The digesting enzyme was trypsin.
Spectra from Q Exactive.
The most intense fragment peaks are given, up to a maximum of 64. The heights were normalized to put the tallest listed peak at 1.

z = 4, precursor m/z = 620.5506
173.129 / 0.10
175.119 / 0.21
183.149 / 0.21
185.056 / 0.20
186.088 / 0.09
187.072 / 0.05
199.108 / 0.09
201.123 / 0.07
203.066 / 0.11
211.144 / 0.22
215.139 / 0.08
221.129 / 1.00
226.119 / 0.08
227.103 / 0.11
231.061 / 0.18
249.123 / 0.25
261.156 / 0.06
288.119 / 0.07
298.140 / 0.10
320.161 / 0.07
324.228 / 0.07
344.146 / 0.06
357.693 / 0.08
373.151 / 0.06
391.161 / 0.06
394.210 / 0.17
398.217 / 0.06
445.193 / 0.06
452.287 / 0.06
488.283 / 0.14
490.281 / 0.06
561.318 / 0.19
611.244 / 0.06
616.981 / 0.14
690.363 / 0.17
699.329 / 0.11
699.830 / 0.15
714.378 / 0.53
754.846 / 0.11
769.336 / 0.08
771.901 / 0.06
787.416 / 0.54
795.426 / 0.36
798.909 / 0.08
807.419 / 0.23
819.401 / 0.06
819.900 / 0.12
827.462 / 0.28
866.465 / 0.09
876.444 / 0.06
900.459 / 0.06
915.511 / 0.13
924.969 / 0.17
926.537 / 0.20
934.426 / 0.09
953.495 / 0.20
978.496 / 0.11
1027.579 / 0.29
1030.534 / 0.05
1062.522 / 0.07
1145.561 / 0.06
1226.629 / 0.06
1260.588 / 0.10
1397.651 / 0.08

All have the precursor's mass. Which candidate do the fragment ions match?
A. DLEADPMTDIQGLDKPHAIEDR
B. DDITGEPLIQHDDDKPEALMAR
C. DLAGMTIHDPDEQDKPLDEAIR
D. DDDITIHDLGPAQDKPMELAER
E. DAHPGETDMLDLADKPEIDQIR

(B)

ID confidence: very strong
Peak assignments: y1+ = 175.119; y4+ = 490.281; y5+ = 561.318; y6+ = 690.363; y7+ = 787.416; y7++ = 394.210; y8+ = 915.511; y9+ = 1030.534; y10+ = 1145.561; y11+ = 1260.588; y12+ = 1397.651; y12++ = 699.329; y14++ = 819.900; y15++ = 876.444; y16++ = 924.969; y16+++ = 616.981; b2+ = 231.061; b3+ = 344.146; b4+ = 445.193; y13-NH3++ = 754.846; a2+ = 203.066; int(TGE) = 288.119; int(PEA) = 298.140; int(PLI) = 324.228; int(PLIQ) = 452.287; y12++ isotope = 699.830
Probable second peptide in the scan: ANSYTVSSVSAPSWLHR (3+), giving b2+ = 186.088; y6+ = 795.426; y7+ = 866.465; y8+ = 953.495; y11+ = 1226.629